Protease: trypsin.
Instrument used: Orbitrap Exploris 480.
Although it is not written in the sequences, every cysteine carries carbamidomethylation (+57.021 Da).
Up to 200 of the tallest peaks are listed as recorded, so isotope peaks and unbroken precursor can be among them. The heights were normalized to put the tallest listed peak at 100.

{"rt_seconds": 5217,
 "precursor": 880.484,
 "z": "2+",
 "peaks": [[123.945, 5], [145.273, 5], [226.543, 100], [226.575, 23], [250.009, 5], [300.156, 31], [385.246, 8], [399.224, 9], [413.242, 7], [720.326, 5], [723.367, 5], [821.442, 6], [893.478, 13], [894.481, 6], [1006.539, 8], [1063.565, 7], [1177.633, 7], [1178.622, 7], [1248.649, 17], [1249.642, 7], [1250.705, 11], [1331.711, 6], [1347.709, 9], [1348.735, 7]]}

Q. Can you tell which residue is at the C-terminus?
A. Lysine (K)

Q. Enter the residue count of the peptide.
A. Its length is 17 residues.

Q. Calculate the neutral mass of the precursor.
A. With 1.00728 as the proton mass, (m/z − 1.00728) × 2 = 1758.953 Da.

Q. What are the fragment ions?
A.
ion	m/z
y6	723.367
y8	893.478
y9	1006.539
y10	1063.565
y11	1177.633
y12	1248.649
y13	1347.709
b3	300.156
b4	413.242
a4	385.246
internal-LGLD	399.224
y8 M+1	894.481
y12 M+1	1249.642

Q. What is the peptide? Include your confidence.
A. ADLIVANGLGLDNAYLK
Assignment confidence: high